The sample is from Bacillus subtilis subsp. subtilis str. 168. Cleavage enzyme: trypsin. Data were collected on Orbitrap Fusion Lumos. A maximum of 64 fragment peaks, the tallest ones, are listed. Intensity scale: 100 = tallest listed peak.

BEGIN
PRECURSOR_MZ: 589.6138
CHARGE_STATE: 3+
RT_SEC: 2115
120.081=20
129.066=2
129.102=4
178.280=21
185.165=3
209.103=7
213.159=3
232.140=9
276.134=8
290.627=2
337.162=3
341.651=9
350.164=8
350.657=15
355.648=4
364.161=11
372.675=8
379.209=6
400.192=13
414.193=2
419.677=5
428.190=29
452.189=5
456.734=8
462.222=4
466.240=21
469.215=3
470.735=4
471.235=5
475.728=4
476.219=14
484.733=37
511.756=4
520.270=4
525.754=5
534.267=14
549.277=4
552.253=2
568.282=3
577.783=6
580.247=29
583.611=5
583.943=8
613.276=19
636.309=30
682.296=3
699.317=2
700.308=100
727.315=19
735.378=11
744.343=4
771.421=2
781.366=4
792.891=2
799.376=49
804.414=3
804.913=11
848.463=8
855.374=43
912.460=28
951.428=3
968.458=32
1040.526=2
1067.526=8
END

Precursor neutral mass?
The expression (m/z − 1.00728) × 3 evaluates to 1765.820 Da.

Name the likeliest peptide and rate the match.
AHQDQFQLVSM[+15.9949]SFGR
Reliability: high, 99%

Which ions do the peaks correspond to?
120.081: imm. F
185.165: internal-LV-CO
209.103: b2
213.159: internal-LV
232.140: y2
276.134: internal-QF
290.627: b5²⁺
337.162: b3
341.651: y6-H2O²⁺
350.657: y6²⁺
355.648: b6-NH3²⁺
364.161: b6²⁺
379.209: y3
400.192: y7²⁺
419.677: b7-NH3²⁺
428.190: b7²⁺
452.189: b4
456.734: y8²⁺
466.240: y4
475.728: b8-H2O²⁺
476.219: b8-NH3²⁺
484.733: b8²⁺
511.756: y9-H2O²⁺
525.754: b9-NH3²⁺
534.267: b9²⁺
549.277: y5-CH4SO
552.253: a5
568.282: parent-CH4SO³⁺
577.783: b10²⁺
580.247: b5
583.611: parent-H2O³⁺
583.943: parent-NH3³⁺
613.276: y5
636.309: y6-CH4SO
682.296: y6-H2O
699.317: a6
700.308: y6
727.315: b6
735.378: y7-CH4SO
781.366: y7-H2O
799.376: y7
848.463: y8-CH4SO
855.374: b7
912.460: y8
951.428: b8-NH3
968.458: b8
1040.526: y9
1067.526: b9

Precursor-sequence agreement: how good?
Taking 589.6141 as the calculated m/z, the error equals -0.6 ppm.

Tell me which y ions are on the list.
y2, y3, y4, y5, y6, y7, y8 and y9.

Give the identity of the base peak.
That peak, m/z 700.308, is y6: the last 6 residues (SMSFGR), charge 1+.

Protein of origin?
1-deoxy-D-xylulose 5-phosphate reductoisomerase (dxr, O31753), residues 23 to 37.